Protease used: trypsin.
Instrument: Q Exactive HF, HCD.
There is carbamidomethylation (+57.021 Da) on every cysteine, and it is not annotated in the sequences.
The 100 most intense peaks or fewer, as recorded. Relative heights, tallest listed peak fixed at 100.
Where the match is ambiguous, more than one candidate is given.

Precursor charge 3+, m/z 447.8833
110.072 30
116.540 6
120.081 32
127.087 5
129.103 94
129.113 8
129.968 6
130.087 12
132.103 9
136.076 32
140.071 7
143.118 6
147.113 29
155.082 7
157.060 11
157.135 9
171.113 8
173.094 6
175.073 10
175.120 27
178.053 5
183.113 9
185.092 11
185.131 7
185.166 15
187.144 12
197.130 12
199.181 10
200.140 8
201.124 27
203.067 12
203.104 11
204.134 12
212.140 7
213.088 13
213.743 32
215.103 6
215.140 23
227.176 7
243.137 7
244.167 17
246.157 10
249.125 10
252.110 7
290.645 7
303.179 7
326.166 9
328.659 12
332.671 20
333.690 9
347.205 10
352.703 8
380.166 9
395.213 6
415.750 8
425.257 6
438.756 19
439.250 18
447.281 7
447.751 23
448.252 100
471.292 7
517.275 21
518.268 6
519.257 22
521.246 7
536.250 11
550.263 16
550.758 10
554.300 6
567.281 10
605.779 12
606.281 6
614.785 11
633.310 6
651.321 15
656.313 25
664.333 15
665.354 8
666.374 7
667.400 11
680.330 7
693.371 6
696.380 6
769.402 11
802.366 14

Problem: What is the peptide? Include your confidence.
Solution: IEGDSALHGDTAR, 0.99

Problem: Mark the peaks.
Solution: y1 (175.12), y2 (246.16), y3 (347.21), y5 (519.26), y6 (656.31), y6^2+ (328.66), y7 (769.40), y11^2+ (550.26), y12^2+ (614.79), b2 (243.14), y12-H2O^2+ (605.78), a2 (215.14), immonium H (110.07), immonium R (129.11), y12-H2O^2+ M+1 (606.28)

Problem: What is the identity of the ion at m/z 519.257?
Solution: The signal at m/z 519.257 is annotated y5: the last 5 residues (GDTAR), charge 1+.

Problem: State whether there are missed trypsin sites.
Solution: Missed cleavages: none.

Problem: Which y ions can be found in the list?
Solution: y1, y2, y3, y5, y6, y7, y11 and y12.

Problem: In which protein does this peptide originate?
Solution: MAM and LDL-receptor class A domain-containing protein 1 isoform X1 (wu:fb63a08, A0AC58HW96), residues 1109 to 1121.